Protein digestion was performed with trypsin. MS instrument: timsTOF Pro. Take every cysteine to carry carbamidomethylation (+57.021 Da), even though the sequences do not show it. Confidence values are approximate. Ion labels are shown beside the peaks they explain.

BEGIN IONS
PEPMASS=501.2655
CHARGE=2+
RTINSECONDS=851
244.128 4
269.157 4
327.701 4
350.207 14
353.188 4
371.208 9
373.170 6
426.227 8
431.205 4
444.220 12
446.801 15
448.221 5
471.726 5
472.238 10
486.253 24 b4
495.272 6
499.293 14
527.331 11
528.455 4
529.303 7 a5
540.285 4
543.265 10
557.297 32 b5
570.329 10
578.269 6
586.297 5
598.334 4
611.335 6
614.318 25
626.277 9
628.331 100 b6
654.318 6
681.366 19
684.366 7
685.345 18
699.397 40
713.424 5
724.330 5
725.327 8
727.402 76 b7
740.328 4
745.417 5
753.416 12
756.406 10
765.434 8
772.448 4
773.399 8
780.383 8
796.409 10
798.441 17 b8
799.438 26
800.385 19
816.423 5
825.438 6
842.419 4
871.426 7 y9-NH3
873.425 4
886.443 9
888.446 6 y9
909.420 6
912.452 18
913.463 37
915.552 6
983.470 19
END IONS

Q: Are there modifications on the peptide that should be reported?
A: No modifications to list.

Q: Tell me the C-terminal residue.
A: A (alanine).

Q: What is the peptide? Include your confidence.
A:
1. IDKEAAVANA - 0.99

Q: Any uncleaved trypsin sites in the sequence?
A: 1, located after K3.

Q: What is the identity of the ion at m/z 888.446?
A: Peak at m/z 888.446, assigned y9: the last 9 residues (DKEAAVANA), charge 1+.

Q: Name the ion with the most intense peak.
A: It is b6 at m/z 628.331: the first 6 residues (IDKEAA), charge 1+.

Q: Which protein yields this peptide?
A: Malonyl CoA-acyl carrier protein transacylase (SAMN05444388_101179, A0A1M5FZ31), residues 281 to 290.